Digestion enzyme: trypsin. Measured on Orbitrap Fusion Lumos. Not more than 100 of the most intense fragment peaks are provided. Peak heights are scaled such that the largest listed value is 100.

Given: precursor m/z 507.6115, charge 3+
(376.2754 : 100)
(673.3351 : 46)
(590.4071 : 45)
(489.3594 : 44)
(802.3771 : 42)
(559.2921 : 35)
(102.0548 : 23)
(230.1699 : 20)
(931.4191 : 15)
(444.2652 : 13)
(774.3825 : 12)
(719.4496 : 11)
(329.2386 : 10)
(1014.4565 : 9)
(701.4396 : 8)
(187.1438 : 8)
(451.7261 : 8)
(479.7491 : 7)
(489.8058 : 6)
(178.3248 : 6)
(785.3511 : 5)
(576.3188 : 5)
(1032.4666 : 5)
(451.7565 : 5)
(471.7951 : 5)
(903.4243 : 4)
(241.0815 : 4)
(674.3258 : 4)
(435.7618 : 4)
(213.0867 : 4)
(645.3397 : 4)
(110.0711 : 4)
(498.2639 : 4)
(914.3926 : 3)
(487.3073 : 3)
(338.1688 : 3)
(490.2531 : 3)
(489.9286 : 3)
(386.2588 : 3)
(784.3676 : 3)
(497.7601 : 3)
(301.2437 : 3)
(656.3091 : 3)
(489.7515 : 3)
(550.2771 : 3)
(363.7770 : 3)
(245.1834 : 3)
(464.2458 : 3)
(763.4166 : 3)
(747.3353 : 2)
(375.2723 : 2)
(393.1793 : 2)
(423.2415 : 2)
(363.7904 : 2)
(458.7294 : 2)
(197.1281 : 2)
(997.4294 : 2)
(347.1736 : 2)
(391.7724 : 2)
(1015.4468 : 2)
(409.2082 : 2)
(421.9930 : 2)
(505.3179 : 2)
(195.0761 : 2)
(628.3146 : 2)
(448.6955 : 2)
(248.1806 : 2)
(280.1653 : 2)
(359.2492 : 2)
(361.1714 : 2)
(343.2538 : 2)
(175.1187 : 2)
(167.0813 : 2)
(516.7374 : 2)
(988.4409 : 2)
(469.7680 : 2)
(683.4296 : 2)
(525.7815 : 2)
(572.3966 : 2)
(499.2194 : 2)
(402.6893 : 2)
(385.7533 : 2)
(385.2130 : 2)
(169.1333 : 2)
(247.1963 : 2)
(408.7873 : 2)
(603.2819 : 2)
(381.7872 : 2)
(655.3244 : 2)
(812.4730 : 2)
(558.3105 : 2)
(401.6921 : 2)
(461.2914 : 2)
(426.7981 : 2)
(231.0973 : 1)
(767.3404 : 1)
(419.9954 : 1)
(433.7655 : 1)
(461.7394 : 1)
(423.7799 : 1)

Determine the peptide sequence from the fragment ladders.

The precursor at m/z 507.6115 with charge 3+ has a neutral mass of 1519.813 Da.

With water plus a proton (19.018) as the starting point, the y ladder from the C-terminus reads:
y1 376.2754: +357.2576 = K(+229.16)
y2 489.3594: +113.0840 = L/I
y3 590.4071: +101.0477 = T
y4 719.4496: +129.0425 = E
The whole peptide (MH+) lies 801.37 above the last y ion, matching an unassigned stretch

b ladder as read from the N-terminus, with a proton (1.007) as the base:
b1 329.2386: +328.2313 = V with the terminal +229.16
b2 444.2652: +115.0266 = D
b3 559.2921: +115.0269 = D
b4 673.3351: +114.0430 = N
b5 802.3771: +129.0420 = E
b6 931.4191: +129.0420 = E
b7 1032.4666: +101.0475 = T
MH+ less water exceeds the last b ion by 470.34, corresponding to a gap consistent with K(+229.16) + L/I

The peptide that matches is [+229.1629]-VDDNEETIK[+229.1629], with a calculated mass of 1519.814 Da. Note that the steps do not separate L from I.

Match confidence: 99%
Fragment assignments: [(376.2754, "y1"), (673.3351, "b4"), (590.4071, "y3"), (489.3594, "y2"), (802.3771, "b5"), (559.2921, "b3"), (102.0548, "immonium E"), (230.1699, "whole tag"), (931.4191, "b6"), (444.2652, "b2"), (774.3825, "a5"), (719.4496, "y4"), (329.2386, "b1"), (1014.4565, "b7-H2O"), (701.4396, "y4-H2O"), (785.3511, "b5-NH3"), (1032.4666, "b7"), (903.4243, "a6"), (213.0867, "internal ET-H2O"), (645.3397, "a4"), (914.3926, "b6-NH3"), (784.3676, "b5-H2O"), (301.2437, "a1"), (656.3091, "b4-NH3"), (245.1834, "y2^2+"), (1015.4468, "b7-NH3"), (359.2492, "y1-NH3"), (572.3966, "y3-H2O"), (655.3244, "b4-H2O"), (231.0973, "internal ET")]